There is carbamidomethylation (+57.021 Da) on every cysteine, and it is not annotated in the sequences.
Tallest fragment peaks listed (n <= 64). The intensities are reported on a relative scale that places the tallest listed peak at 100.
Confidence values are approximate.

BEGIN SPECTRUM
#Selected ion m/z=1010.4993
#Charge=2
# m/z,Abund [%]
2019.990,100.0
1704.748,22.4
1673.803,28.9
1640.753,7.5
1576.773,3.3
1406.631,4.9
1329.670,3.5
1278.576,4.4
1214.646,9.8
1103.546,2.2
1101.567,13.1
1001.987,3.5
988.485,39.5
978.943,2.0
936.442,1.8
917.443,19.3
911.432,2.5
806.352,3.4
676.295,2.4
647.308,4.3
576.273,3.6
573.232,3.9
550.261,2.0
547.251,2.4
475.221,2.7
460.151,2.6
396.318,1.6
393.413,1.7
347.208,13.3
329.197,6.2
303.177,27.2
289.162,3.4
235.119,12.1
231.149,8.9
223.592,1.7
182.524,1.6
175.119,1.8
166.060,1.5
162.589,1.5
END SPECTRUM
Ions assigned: precursor at 2019.99 | y11 at 988.49 | y17 at 1673.80 | y3 at 303.18 | y10 at 917.44 | b3 at 347.21 | y12 at 1101.57 | y13 at 1214.65 | b3-H2O at 329.20 | y7 at 647.31 | int(PSCDL) at 573.23 | y6 at 576.27 | precursor-NH3++ at 1001.99 | y14 at 1329.67 | b7 at 806.35 | y5 at 475.22 | int(PSCD) at 460.15 | b10 at 1103.55 | y1 at 175.12
Match: KAFPSCDLIAGNVATGDGAR
Match confidence: secure, 99%
Chemical formula: C85H138N26O29S; Precursor error: -0.2 ppm; Intensity explained: 76%; Backbone bonds with an ion: 11 of 19; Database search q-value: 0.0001; Protein match: Inosine-5'-monophosphate dehydrogenase (guaB, A0A060HU17); Taxon: Nitrososphaera viennensis; Stretches of unproven order: K1-F3, P4-C6, G11-V13, G16-D17, G18-A19

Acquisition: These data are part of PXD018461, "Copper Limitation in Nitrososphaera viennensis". Sample organism: Nitrososphaera viennensis EN76. The sample: strain: EN76; material: cells; treatment: copper limitation (TETA chelator); time: 13 days; extract: TRIzol protein extract. The protease here was trypsin. Spectra were acquired on Q Exactive Plus. The peak lists were processed by MaxQuant, which moves fragments of known charge to their 1+ m/z.